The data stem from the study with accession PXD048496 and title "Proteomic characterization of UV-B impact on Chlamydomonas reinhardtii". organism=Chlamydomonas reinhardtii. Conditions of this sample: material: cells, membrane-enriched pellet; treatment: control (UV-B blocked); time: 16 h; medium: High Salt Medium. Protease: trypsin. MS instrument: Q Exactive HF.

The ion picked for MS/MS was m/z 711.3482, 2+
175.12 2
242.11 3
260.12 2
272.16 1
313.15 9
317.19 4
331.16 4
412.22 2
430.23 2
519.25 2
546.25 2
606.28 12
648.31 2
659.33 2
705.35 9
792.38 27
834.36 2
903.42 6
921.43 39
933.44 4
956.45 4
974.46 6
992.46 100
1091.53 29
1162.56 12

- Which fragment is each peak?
  y1 (175.12), y3 (317.19), y5 (519.25), y6 (606.28), y7 (705.35), y8 (792.38), y9 (921.43), y10 (992.46), y11 (1091.53), y12 (1162.56), b3 (260.12), b4 (331.16), b5 (430.23), y9-H2O (903.42), y10-H2O (974.46), b3-H2O (242.11), b4-H2O (313.15), b5-H2O (412.22), TAV internal (272.16)

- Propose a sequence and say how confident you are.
  SATAVAESVSSDAAR [99%]

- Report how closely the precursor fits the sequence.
  Using the theoretical m/z of 711.3470, one obtains an error of +1.7 ppm.

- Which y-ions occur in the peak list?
  y1, y3, y5, y6, y7, y8, y9, y10, y11 and y12.

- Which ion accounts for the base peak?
  At m/z 992.46: y10, corresponding to the last 10 residues (AESVSSDAAR), charge 1+.

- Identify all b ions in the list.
  b3, b4 and b5.